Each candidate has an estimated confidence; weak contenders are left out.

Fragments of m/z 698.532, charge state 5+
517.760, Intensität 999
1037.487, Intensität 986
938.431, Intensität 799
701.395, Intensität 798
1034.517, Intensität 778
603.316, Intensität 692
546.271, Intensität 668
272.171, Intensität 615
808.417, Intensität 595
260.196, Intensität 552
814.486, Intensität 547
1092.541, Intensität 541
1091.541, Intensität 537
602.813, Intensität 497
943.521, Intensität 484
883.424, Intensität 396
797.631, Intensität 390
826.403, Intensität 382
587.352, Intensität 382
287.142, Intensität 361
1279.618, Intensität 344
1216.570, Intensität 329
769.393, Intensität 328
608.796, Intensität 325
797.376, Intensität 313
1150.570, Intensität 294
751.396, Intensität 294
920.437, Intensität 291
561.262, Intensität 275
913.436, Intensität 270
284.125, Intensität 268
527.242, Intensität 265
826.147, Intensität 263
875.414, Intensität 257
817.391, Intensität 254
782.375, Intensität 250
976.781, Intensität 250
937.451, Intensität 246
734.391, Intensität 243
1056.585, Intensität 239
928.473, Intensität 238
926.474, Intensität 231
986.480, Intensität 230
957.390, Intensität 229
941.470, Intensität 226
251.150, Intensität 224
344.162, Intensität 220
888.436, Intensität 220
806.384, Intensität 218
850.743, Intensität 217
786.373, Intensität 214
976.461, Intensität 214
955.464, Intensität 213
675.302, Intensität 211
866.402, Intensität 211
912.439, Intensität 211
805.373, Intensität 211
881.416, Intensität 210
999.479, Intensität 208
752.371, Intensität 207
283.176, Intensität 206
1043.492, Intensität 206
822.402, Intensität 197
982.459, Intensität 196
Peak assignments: 260.196 is y2, 608.796 is y10++, 805.373 is y6, 817.391 is y14-NH3++, 1216.570 is y10
Best match: TSNPYHHDQLDRIFNVMGFPADKDWEDIK 60%
Observed mass: 3487.624 Da

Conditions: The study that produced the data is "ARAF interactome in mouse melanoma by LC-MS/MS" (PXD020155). The sample under study is from Mus musculus. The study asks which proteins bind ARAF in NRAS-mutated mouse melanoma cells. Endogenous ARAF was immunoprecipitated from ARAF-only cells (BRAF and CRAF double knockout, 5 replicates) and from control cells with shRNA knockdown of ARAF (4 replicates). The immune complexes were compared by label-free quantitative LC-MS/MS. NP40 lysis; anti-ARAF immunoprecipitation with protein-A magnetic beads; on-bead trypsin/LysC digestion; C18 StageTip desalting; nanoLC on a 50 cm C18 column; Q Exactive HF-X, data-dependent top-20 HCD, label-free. The sample: strain: NRAS-mutated mouse melanoma cells; material: cultured melanoma cells; medium: HAM F-12 with 10% fetal bovine serum; extract: anti-ARAF immunoprecipitation, on-bead tryptic digest. The peptides come from proteins digested with trypsin. Note that the data were acquired on Q Exactive HF-X with HCD fragmentation.